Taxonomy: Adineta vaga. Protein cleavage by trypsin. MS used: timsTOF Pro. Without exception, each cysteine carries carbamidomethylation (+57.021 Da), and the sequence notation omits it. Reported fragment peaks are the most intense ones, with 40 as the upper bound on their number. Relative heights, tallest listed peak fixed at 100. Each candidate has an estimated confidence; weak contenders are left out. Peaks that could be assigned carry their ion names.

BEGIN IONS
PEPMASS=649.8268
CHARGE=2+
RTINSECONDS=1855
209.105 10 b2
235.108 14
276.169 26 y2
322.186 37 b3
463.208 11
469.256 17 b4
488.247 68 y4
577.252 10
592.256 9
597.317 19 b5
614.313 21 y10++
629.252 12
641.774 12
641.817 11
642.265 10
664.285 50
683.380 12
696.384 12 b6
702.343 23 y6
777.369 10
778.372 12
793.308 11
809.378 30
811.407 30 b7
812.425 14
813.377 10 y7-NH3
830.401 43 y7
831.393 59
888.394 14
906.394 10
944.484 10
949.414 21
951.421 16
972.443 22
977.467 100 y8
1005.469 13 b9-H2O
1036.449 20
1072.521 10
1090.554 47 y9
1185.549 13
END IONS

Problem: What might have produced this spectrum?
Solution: {"AHIFQVDPDTR": "99%"}

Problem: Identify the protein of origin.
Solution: WH1 domain-containing protein (EDS130_LOCUS8639, A0A813Y5B1, Adineta ricciae), residues 18 to 28 (shared; other genes: 10).

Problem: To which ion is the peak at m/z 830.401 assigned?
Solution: m/z 830.401 is due to y7, that is, the last 7 residues (QVDPDTR), charge 1+.

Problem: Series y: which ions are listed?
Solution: y2, y4, y6, y7, y8, y9 and y10.